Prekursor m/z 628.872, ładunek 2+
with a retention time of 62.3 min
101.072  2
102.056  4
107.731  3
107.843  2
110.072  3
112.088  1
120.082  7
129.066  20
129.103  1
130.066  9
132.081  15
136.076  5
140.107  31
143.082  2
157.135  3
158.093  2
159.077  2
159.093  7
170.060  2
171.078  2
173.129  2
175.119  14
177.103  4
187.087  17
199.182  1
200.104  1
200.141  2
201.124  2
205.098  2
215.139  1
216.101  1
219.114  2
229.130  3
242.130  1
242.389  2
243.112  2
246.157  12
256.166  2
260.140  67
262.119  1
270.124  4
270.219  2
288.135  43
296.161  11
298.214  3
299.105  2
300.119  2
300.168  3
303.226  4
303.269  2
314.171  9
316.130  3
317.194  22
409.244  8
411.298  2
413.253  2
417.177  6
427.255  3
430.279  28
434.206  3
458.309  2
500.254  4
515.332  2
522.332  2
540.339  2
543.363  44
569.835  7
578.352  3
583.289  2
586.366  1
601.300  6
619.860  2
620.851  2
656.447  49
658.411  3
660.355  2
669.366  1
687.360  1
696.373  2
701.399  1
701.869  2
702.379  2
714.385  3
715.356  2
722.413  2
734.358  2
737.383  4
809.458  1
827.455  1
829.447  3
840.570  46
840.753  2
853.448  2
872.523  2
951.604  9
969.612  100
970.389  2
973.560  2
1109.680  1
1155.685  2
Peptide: TWEK(prop)LLLAAR
Confidence: 0.90
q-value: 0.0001
Order not shown by the fragments: none
Fragment ions:
102.056 imm. E
112.088 imm. R-NH3
143.082 internal AA
158.093 y1-NH3
159.093 imm. W
175.119 y1
229.130 y2-NH3
246.157 y2
256.166 internal LAA
260.140 a2
270.124 b2-H2O
270.219 internal K(prop)L-CO
288.135 b2
296.161 internal EK(prop)-H2O
298.214 internal K(prop)L
300.168 y3-NH3
314.171 internal EK(prop)
316.130 internal WE
317.194 y3
409.244 internal EK(prop)L-H2O
411.298 internal K(prop)LL
413.253 y4-NH3
417.177 b3
427.255 internal EK(prop)L
430.279 y4
500.254 internal WEK(prop)
540.339 internal EK(prop)LL
543.363 y5
569.835 y9-NH3++
578.352 y9++
583.289 b4-H2O
601.300 b4
656.447 y6
696.373 b5-H2O
714.385 b5
809.458 b6-H2O
840.570 y7
951.604 y8-H2O
969.612 y8
1155.685 y9

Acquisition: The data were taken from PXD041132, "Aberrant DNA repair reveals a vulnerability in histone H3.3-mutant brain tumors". Source organism: Homo sapiens. Recorded for this sample: strain: U2OS; material: cells (histone gel bands from total extract). Digestion of the proteins employed trypsin. Spectra from Q Exactive HF, fragmentation method HCD.